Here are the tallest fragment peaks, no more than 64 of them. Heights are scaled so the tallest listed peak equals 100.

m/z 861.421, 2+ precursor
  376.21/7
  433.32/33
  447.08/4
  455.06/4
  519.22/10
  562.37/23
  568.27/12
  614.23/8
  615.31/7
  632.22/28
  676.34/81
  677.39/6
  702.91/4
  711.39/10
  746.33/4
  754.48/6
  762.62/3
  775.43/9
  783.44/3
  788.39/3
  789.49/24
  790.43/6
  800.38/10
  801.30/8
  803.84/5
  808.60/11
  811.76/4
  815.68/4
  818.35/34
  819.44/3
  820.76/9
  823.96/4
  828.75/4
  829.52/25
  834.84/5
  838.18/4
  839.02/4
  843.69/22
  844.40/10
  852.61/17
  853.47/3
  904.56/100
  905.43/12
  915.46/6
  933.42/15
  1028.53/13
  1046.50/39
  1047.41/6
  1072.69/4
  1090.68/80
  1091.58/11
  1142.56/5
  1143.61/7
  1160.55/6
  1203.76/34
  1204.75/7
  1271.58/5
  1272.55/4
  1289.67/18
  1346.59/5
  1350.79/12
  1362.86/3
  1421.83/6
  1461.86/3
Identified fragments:
- 376.21: y1
- 433.32: y2
- 562.37: y3
- 676.34: y4
- 789.49: y5
- 904.56: y6
- 1090.68: y7
- 1203.76: y8
- 1350.79: y9
- 1421.83: y10
- 711.39: y10^2
- 775.43: y11^2
- 519.22: b5
- 632.22: b6
- 818.35: b7
- 933.42: b8
- 1046.50: b9
- 1160.55: b10
- 1289.67: b11
- 1346.59: b12
- 1072.69: y7-H2O
- 614.23: b6-H2O
- 800.38: b7-H2O
- 915.46: b8-H2O
- 1028.53: b9-H2O
- 1142.56: b10-H2O
- 1143.61: b10-NH3
- 1271.58: b11-H2O
- 852.61: p-H2O^2
- 677.39: y4 isotope
- 819.44: b7 isotope
- 905.43: y6 isotope
- 1047.41: b9 isotope
- 1091.58: y7 isotope
- 1204.75: y8 isotope
Best candidate: DGQAM[+15.9949]LWDLNEGK[+229.1629] (near certain, 99%)
PTMs: oxidation on M5 and a TMT 6/10/11-plex tag on K13 | Calculated monoisotopic mass: 1720.8293 Da | Explained intensity: 79% | Bonds covered: 11 of 12 | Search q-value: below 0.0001 | From protein: Small ribosomal subunit protein RACK1 (RACK1, P63244) | Protein positions: 213-225 | Precursor neutral mass: 1720.827 Da

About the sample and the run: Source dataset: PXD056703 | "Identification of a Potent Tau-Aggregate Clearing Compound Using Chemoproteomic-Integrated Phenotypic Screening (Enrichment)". Organism of origin: Homo sapiens. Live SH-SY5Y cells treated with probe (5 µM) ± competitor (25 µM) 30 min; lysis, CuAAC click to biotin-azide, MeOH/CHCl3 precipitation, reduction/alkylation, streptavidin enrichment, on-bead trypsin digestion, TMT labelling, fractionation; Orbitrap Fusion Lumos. Conditions of this sample: strain: SH-SY5Y; material: cell lysate; extract: streptavidin enrichment of probe-labelled proteins. Protease: trypsin. Instrument: Orbitrap Fusion Lumos (fragmentation by CID). MS2 resolution: low (0.5 m/z tolerance).